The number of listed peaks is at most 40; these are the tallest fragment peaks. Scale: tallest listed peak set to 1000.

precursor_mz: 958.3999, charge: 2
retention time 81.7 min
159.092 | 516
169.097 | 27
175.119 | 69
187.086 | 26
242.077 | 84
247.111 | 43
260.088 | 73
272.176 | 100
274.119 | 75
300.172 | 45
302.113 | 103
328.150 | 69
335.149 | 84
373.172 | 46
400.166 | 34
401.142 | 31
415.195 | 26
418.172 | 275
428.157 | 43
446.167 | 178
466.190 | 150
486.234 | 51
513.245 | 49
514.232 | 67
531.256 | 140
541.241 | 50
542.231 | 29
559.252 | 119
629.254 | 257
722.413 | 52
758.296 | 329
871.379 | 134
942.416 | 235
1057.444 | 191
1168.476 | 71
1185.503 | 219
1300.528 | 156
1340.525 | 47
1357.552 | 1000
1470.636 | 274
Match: GSDWLGDQDAIEYMC(+57.02)R (confidence 0.99)
Mods: carbamidomethylation on C15
Calculated mass: 1914.7876 Da
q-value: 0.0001
Measured neutral mass: 1914.785 Da
Stretches of unproven order: G1-D3
Fragment annotation: [(1357.552, "y_11"), (159.092, "immonium W"), (758.296, "y_5"), (418.172, "a_4"), (1470.636, "y_12"), (629.254, "y_4"), (942.416, "y_7"), (1185.503, "y_9"), (1057.444, "y_8"), (446.167, "b_4"), (1300.528, "y_10"), (466.190, "y_3"), (531.256, "a_5"), (871.379, "y_6"), (559.252, "b_5"), (302.113, "int. DW"), (272.176, "int. WL-CO"), (335.149, "y_2"), (242.077, "b_3-H2O"), (274.119, "int. DW-CO"), (260.088, "b_3"), (1168.476, "y_9-NH3"), (175.119, "y_1"), (541.241, "b_5-H2O"), (1340.525, "y_11-NH3"), (300.172, "int. WL"), (428.157, "b_4-H2O"), (415.195, "int. DWL")]

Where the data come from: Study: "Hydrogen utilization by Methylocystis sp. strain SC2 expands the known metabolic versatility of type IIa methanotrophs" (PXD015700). The sample was taken from Methylocystis hydrogenophila. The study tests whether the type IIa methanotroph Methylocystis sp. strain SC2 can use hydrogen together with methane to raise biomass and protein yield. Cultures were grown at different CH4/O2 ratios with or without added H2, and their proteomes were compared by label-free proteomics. Cell pellets lysed by sonication in 2% sodium deoxycholate with TCEP at 95 °C, alkylated with iodoacetamide, digested with LysC and trypsin, SDC removed with TFA, C18 desalted; label-free LC-MS/MS on Q Exactive. Sample conditions: strain: SC2; material: cells. Digestion protease: trypsin. The peptides were measured on Q Exactive.